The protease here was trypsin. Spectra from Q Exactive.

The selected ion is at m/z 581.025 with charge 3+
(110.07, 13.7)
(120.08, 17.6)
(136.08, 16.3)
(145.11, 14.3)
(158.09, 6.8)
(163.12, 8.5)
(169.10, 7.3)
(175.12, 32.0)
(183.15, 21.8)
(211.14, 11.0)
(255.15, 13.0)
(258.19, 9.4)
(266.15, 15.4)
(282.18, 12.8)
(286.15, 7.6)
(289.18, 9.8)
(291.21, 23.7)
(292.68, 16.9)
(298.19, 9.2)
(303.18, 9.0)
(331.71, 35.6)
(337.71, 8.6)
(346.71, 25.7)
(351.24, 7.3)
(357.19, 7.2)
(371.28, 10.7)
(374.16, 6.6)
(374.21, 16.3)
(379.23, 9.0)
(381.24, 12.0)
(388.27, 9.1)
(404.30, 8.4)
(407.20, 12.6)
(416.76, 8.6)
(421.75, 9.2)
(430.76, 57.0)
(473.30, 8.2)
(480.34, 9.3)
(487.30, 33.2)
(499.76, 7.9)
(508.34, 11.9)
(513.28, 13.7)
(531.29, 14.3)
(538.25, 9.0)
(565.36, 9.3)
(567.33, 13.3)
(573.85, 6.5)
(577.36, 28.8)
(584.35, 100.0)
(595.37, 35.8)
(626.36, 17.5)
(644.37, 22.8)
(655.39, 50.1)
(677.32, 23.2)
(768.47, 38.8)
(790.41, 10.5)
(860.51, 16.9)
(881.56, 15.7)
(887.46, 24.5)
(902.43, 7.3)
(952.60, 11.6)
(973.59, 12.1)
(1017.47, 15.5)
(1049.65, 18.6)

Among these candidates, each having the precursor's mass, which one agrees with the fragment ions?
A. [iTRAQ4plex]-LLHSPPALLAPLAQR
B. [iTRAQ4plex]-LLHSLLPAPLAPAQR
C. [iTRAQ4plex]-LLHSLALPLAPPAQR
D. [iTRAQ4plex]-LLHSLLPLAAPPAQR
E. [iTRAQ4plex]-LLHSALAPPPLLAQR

A, i.e. [iTRAQ4plex]-LLHSPPALLAPLAQR.

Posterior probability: 99%
Peak annotations:
m/z 175.12: y1
m/z 303.18: y2
m/z 374.21: y3
m/z 487.30: y4
m/z 584.35: y5
m/z 292.68: y5++
m/z 655.39: y6
m/z 768.47: y7
m/z 881.56: y8
m/z 952.60: y9
m/z 1049.65: y10
m/z 573.85: y11++
m/z 258.19: b1
m/z 371.28: b2
m/z 508.34: b3
m/z 595.37: b4
m/z 298.19: b4++
m/z 346.71: b5++
m/z 860.51: b7
m/z 430.76: b7++
m/z 973.59: b8
m/z 158.09: y1-NH3
m/z 286.15: y2-NH3
m/z 357.19: y3-NH3
m/z 567.33: y5-NH3
m/z 577.36: b4-H2O
m/z 289.18: b4-H2O++
m/z 337.71: b5-H2O++
m/z 421.75: b7-H2O++
m/z 480.34: a3
m/z 169.10: int PA
m/z 183.15: int PL-CO
m/z 211.14: int PL
m/z 266.15: int PPA
m/z 282.18: int PAL
m/z 379.23: int PPAL
m/z 110.07: immonium H
m/z 145.11: tag ion